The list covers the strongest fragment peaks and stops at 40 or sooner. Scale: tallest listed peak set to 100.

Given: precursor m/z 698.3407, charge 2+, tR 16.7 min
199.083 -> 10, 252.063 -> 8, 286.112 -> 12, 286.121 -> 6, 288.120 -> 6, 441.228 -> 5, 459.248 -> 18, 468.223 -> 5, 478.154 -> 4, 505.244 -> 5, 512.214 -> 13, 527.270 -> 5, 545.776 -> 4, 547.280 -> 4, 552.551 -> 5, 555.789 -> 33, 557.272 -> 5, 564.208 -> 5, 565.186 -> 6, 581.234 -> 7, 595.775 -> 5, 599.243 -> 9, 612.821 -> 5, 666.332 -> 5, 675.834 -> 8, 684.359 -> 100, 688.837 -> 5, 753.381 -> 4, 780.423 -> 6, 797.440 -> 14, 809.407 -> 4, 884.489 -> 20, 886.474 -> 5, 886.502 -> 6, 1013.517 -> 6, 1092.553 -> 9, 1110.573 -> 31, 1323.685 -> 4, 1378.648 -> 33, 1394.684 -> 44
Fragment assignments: 286.112 is b2 | 459.248 is y3 | 512.214 is b4 | 547.280 is y9-NH3(2+) | 555.789 is y9(2+) | 581.234 is b5-H2O | 599.243 is b5 | 684.359 is y5 | 780.423 is y6-NH3 | 797.440 is y6 | 1013.517 is y8 | 1092.553 is y9-H2O | 1110.573 is y9
Candidate sequences: {"[Carbamidomethyl]-NNPESLPQHFR": 0.75}
Observed mass: 1394.667 Da

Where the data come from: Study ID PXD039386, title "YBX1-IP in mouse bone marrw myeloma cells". Origin (species): Mus musculus. Cell lysis, YBX1 immunoprecipitation, SDS-PAGE, in-gel reduction (DTT), alkylation (iodoacetamide) and trypsin digestion, peptide extraction with acetonitrile/formic acid; LC-MS/MS on Q Exactive HF. Conditions of this sample: material: bone marrow myeloma cells; treatment: immunoprecipitation with anti-YBX1 antibody; extract: YBX1 immunoprecipitate, in-gel trypsin digest. The proteins were cleaved with trypsin. Acquisition: CID on Q Exactive HF.